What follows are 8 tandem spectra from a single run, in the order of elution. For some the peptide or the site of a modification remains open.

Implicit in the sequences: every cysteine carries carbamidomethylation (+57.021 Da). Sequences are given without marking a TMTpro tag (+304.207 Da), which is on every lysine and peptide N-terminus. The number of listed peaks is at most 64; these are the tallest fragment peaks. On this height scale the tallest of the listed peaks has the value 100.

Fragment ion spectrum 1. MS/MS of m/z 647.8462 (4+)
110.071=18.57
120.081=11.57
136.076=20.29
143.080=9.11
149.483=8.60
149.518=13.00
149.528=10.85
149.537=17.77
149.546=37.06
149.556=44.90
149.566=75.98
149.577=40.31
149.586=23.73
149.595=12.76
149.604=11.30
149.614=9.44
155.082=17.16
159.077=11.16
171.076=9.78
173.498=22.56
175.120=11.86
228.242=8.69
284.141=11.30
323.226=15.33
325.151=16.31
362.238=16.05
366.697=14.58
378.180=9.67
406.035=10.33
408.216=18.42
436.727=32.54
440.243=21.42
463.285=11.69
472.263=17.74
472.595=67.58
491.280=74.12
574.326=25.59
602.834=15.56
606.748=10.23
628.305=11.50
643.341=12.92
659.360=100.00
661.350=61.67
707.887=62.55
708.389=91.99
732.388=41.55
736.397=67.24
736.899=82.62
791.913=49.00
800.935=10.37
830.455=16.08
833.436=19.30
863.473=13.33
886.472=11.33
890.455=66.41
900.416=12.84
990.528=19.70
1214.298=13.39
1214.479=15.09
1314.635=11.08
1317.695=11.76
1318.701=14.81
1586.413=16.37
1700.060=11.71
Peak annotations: y10^2 (659.360), y11^2+i (708.389), y12^2+i (736.899), b2 (491.280), y12^2 (736.397), b7 (890.455), y11^2 (707.887), b4 (661.350), y13-NH3^2 (791.913), b5 (732.388), y8^2 (574.326), b6 (833.436), y11^3 (472.263), internal GPP[Oxidation]G (325.151), b1 (362.238), y9^2 (602.834), y17^3 (643.341), y1 (175.120), a2 (463.285)
Proposed peptide: GEP[Oxidation]GATGVQGPP[Oxidation]GPAGEEGKR, 75%
Neutral mass: 2587.356 Da

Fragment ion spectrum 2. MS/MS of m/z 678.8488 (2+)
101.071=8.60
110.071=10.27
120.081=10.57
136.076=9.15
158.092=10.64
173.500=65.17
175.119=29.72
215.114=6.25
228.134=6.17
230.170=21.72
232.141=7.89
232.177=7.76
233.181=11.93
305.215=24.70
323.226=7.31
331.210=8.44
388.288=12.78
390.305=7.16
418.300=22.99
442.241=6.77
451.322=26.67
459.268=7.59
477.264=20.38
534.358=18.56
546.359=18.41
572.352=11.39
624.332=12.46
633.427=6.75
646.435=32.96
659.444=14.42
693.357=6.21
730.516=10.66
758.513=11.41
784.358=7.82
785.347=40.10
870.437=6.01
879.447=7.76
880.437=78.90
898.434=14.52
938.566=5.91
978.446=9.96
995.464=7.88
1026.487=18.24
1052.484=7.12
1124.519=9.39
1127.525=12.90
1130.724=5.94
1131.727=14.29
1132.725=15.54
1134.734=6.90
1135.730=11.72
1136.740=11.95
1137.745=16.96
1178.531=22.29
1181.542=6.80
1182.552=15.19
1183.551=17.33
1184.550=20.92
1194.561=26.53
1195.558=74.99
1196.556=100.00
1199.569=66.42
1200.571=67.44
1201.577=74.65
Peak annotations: -
Proposed peptide: none found
Neutral mass: 1355.683 Da

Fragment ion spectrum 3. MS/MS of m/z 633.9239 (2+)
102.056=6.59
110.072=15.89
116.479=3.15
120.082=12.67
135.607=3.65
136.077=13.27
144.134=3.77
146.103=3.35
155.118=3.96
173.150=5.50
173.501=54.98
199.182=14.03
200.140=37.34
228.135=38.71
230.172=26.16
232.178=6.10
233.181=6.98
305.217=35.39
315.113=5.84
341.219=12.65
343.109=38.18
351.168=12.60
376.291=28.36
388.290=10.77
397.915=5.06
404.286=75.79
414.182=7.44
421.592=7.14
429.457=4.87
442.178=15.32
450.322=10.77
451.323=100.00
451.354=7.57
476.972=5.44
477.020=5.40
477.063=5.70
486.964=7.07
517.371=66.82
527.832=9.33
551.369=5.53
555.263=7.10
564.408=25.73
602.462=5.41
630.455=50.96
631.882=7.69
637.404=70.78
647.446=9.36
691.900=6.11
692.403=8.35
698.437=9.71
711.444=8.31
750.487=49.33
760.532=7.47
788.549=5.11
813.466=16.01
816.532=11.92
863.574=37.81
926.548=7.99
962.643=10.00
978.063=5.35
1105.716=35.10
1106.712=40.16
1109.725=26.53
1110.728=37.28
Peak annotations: -
Proposed peptide: unidentified
Neutral mass: 1265.833 Da

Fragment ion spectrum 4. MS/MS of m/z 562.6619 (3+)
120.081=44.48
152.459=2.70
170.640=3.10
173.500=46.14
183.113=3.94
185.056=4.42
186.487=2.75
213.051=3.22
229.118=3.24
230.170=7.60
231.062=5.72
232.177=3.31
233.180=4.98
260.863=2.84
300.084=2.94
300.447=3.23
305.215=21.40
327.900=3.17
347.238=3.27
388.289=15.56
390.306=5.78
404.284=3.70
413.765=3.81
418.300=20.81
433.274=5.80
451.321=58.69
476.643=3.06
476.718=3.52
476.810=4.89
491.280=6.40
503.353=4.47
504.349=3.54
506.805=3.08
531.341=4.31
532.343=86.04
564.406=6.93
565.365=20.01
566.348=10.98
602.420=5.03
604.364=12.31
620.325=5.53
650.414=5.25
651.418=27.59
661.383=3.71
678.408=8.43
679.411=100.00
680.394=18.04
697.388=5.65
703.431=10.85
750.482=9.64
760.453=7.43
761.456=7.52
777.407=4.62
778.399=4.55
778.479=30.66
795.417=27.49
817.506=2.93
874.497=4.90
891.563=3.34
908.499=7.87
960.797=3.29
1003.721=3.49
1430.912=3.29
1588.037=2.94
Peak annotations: b3 (679.411), b2 (532.343), y1 (451.321), immonium F (120.081), b4 (778.479), a3 (651.418), y4 (795.417), cleaved tag (305.215), b1 (418.300), y3 (680.394), y2 (566.348), a4 (750.482), y5 (908.499), b4-NH3 (761.456), a1 (390.306), y4-H2O (777.407), y4-NH3 (778.399), a2 (504.349), b5 (891.563), internal ID (229.118)
Proposed peptide: INFVIDNN[Deamidated]K, 60%; alternatively INFVIDN[Deamidated]NK, 40%
Neutral mass: 1684.964 Da

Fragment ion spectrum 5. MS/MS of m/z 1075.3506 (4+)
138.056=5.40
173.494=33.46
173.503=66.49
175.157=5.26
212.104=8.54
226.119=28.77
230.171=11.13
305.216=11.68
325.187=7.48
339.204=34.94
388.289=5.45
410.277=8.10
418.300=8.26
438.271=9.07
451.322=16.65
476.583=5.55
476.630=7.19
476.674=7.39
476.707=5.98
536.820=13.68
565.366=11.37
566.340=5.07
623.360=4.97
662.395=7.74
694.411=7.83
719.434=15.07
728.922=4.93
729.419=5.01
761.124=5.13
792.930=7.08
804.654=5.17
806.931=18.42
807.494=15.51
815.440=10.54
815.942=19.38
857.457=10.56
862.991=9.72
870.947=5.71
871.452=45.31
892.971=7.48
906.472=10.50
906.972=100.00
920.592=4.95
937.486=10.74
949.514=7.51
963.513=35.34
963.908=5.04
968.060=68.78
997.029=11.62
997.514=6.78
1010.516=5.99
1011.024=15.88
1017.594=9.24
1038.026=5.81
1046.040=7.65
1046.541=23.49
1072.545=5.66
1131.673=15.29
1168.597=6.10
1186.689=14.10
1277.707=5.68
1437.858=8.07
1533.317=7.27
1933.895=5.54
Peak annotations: b10^2 (906.972), y12^2 (968.060), b9^2 (871.452), b11^2 (963.513), internal IPQ (339.204), b8^2 (806.931), y1 (451.322), y7^2 (719.434), y16^2 (1186.689), cleaved tag (305.216), y10^2 (862.991), y13^2 (1017.594), internal PQLV (438.271), y7 (1437.858), b6^2 (662.395)
Proposed peptide: QKVTEECEEAIPQLVPIGETPDKENVK selected as M+1, 90%
Modified residues: only the fixed ones; Backbone bonds with an ion: 10 of 26; Neutral mass: 4297.373 Da (M+1 peak); Residues the ladder does not order: Q1-E6, C7-E8, P12-L14, P16-I17, G18-T20, P21-V26

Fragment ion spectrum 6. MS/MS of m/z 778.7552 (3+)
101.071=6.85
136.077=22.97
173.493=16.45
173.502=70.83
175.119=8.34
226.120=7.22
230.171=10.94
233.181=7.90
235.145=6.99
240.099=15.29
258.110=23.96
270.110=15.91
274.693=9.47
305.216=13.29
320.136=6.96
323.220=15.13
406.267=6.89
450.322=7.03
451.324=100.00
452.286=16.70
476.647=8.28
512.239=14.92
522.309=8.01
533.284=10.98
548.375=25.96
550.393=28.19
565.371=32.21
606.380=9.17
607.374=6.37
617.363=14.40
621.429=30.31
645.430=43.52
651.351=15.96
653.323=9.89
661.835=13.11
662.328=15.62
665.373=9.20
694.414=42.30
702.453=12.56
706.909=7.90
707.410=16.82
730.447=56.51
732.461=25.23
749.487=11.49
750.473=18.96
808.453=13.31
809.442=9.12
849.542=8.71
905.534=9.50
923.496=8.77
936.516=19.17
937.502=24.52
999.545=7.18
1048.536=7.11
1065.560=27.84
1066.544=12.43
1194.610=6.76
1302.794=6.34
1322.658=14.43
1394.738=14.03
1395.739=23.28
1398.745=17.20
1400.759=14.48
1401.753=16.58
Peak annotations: y1 (451.324), b3 (694.414), b2 (565.371), y3 (621.429), y2 (550.393), b6 (1065.560), y4-H2O (732.461), immonium Y (136.077), b5 (936.516), y4 (750.473), y9 (1398.745), b1 (452.286), b8 (1322.658), b4 (808.453), cleaved tag (305.216), y5 (849.542), b6-NH3 (1048.536), immonium Q (101.071)
Proposed peptide: FLENQEQEYVQ[Deamidated]AVK, 95%
Modified residues: deamidation on Q11; Backbone bonds with an ion: 12 of 13; Neutral mass: 2333.244 Da; Residues the ladder does not order: Q7-E8

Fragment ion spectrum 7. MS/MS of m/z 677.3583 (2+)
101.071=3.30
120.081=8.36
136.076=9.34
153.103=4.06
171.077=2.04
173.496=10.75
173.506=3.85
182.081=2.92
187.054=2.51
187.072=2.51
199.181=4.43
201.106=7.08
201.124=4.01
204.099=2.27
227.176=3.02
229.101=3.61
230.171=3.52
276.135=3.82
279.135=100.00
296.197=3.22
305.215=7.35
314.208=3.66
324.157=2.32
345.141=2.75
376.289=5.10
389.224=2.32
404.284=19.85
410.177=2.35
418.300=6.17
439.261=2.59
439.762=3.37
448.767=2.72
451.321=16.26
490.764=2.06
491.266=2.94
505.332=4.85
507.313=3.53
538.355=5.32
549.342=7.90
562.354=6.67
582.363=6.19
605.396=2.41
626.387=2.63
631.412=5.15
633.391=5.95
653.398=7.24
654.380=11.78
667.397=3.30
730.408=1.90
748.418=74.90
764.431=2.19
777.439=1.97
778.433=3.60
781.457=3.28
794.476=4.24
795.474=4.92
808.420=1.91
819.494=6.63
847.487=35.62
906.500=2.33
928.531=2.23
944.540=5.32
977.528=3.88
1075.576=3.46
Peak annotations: y2 (279.135), b5 (748.418), b6 (847.487), b1 (404.284), immonium Y (136.076), cleaved tag (305.215), internal PM-CO (201.106), b3 (562.354), a6 (819.494), b4 (633.391), b7 (944.540), a1 (376.289), b2 (505.332), internal PM (229.101), b8 (1075.576), y1 (182.081), internal TGAD (345.141), internal AD (187.072), a4 (605.396), y3 (410.177), b5-H2O (730.408)
Proposed peptide: VTGADVPMPY, 99%
Modified residues: only the fixed ones; Backbone bonds with an ion: 9 of 9; Neutral mass: 1352.702 Da; Residues the ladder does not order: none

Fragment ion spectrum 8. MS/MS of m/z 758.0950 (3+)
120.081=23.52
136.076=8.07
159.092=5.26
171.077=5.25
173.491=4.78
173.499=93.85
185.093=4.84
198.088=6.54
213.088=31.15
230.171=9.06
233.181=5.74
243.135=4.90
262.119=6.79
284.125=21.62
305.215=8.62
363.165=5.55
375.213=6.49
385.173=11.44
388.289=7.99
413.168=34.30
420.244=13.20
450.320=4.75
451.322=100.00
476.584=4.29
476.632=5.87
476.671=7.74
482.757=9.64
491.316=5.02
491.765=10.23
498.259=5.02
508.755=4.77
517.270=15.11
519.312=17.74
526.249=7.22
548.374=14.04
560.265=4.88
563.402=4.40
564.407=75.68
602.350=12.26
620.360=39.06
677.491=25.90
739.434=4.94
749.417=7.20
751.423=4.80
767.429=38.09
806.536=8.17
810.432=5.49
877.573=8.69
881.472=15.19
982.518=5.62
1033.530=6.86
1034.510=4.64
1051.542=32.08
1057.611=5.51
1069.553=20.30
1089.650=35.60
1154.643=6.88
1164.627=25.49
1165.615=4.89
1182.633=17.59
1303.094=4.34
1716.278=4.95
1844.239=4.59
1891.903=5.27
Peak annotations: y1 (451.322), y2 (564.407), b3 (620.360), b4 (767.429), y7 (1089.650), internal PDAE (413.168), b7-H2O (1051.542), internal PD (213.088), y3 (677.491), b8-H2O (1164.627), immonium F (120.081), internal PDA (284.125), b7 (1069.553), b2 (519.312), b8 (1182.633), b5 (881.472), b1 (420.244), b3-H2O (602.350), y5 (877.573), cleaved tag (305.215), y4 (806.536), internal PDAEI (526.249), b4-H2O (749.417), a8 (1154.643), internal FN (262.119), b6 (982.518), internal TFN (363.165), a2 (491.316), a4 (739.434), internal EI (243.135), b8-NH3 (1165.615), internal PD-CO (185.093)
Proposed peptide: DVTFNTSLPDAEILK selected as M+1, 99%
Modified residues: only the fixed ones; Backbone bonds with an ion: 13 of 14; Neutral mass: 2271.263 Da (M+1 peak); Residues the ladder does not order: P9-D10

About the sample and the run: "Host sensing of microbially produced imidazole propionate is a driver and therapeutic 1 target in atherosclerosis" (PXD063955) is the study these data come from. In terms of species, the sample is from Mus musculus. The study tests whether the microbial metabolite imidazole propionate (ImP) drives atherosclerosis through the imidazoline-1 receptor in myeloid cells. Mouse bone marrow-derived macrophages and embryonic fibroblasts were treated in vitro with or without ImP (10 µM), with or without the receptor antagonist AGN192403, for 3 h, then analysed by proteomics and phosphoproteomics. Peptides were generated by digestion with trypsin. Setup: Orbitrap Fusion, HCD.